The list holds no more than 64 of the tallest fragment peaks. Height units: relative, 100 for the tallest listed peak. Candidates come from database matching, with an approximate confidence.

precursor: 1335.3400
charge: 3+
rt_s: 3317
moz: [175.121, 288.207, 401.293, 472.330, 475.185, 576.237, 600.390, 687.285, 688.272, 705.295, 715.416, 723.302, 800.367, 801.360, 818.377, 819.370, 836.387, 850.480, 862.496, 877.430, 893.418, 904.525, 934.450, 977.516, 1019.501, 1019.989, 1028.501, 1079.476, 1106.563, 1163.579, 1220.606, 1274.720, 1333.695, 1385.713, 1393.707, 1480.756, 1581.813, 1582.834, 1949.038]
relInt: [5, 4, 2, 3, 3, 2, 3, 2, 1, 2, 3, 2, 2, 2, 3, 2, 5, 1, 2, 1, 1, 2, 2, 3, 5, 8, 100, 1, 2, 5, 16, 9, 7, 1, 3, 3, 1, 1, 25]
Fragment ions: y1 = 175.121 | y2 = 288.207 | y3 = 401.293 | y4 = 472.330 | y5 = 600.390 | y6 = 715.416 | y7 = 862.496 | y8 = 977.516 | y9 = 1106.563 | y10 = 1163.579 | y11 = 1220.606 | y12 = 1333.695 | y13 = 1480.756 | y14 = 1581.813 | y16 2+ = 877.430 | y19-H2O 2+ = 1019.989
Interpretation: TFDISILEIQKGVFEVKSTN(deam)GDTFLGGEDFDQALLR
Chance of being right: 60%
Other candidates: TFDISILEIQKGVFEVKSTNGDTFLGGEDFDQALLR with an M+1 precursor 20%; TFDISILEIQ(deam)KGVFEVKSTNGDTFLGGEDFDQALLR 5%
Protein: Stress-70 protein, mitochondrial (HSPA9, P38646)
Taxon: Homo sapiens

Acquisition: The origin of the sample is Homo sapiens. These are HCD spectra.